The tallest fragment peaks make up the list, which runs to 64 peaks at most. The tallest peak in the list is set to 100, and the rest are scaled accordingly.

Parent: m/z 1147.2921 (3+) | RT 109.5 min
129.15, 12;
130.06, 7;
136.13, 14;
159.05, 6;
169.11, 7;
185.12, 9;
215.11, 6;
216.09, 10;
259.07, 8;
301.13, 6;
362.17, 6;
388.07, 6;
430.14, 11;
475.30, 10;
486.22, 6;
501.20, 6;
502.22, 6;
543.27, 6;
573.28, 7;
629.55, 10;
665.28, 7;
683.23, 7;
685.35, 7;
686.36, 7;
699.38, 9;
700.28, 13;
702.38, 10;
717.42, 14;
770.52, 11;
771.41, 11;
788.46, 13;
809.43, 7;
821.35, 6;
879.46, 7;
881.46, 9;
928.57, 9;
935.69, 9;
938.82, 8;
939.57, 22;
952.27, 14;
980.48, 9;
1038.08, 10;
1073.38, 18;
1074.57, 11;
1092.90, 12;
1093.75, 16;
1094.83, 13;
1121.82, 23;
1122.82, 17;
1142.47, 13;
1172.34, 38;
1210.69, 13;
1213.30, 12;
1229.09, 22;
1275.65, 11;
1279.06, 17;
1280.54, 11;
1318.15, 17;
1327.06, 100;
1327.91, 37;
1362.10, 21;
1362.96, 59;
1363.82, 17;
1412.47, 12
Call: SQSNSNVAPVITGPGQPLNHSELAILLNLLQSK (prob. 90%)
Modifications: none
Calculated monoisotopic mass: 3438.8471 Da
Backbone bonds with an ion: 11 of 32
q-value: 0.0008
Neutral mass: 3438.854 Da
Residues the ladder does not order: S1-Q2, S3-V7, P9-V10, G13-Q16, P17-I25, N28-L29, Q31-K33
Peak annotations:
1327.06 → y25++
1172.34 → y22++
1121.82 → y21++
1229.09 → y23++
1362.10 → y26++
952.27 → y17++
717.42 → b7
788.46 → b8
700.28 → b7-NH3
129.15 → y1-H2O
475.30 → y4
702.38 → y6
216.09 → b2
928.57 → y8
699.38 → b7-H2O
685.35 → y6-NH3
486.22 → b5-H2O
362.17 → y3

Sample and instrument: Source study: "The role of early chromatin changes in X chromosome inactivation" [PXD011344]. Taxonomy: Mus musculus. Proteins were proteolysed with trypsin. Acquisition details: instrument Orbitrap Fusion, fragmentation HCD. Expect fragment mass errors of up to 0.5 m/z.